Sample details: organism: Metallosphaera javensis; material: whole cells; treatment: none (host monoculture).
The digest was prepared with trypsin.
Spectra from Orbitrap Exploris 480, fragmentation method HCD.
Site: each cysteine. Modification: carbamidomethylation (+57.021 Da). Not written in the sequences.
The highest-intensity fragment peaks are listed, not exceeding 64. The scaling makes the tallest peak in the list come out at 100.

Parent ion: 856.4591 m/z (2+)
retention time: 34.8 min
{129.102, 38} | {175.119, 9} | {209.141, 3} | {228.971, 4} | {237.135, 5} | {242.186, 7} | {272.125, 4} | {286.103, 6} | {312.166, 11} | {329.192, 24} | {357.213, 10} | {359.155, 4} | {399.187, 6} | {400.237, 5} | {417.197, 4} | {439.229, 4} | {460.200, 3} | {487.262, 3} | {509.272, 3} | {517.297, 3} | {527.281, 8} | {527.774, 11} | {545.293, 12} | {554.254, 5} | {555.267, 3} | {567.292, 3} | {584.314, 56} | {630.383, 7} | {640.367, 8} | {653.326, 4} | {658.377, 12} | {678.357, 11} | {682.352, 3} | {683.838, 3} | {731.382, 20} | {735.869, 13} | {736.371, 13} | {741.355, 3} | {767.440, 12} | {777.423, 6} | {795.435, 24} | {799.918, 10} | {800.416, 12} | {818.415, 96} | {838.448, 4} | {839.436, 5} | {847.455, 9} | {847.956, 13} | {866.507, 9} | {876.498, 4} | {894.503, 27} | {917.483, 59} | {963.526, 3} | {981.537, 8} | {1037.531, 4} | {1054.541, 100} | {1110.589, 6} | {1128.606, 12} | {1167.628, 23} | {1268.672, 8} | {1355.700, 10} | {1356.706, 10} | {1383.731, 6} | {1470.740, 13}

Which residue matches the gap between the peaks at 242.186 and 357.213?
It works out to 115.027, which fits aspartate (D) (residue mass 115.027).

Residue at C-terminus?
R, that is, arginine.

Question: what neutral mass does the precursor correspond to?
That works out to 1710.904 Da: (m/z − 1.00728) × 2.

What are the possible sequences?
LKDSTIHVSFPSAPGR
P(correct): 99%
Could also be: -

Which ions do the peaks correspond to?
175.119 → y1
209.141 → int HV-28
237.135 → int HV
242.186 → b2
312.166 → y3-17
329.192 → y3
357.213 → b3
417.197 → int DSTI
439.229 → int STIH
487.262 → y5
517.297 → a5
527.281 → b5-18
527.774 → y10^2
545.293 → b5
567.292 → y6-17
584.314 → y6
630.383 → a6
640.367 → b6-18
658.377 → b6
678.357 → y13^2
731.382 → y7
735.869 → y14^2
736.371 → y14^2 M+1
767.440 → a7
777.423 → b7-18
795.435 → b7
799.918 → y15^2
800.416 → y15^2 M+1
818.415 → y8
847.455 → parent-18^2
847.956 → parent-18^2 M+1
866.507 → a8
876.498 → b8-18
894.503 → b8
917.483 → y9
963.526 → b9-18
981.537 → b9
1054.541 → y10
1110.589 → b10-18
1128.606 → b10
1167.628 → y11
1268.672 → y12
1355.700 → y13
1356.706 → y13 M+1
1383.731 → b13
1470.740 → y14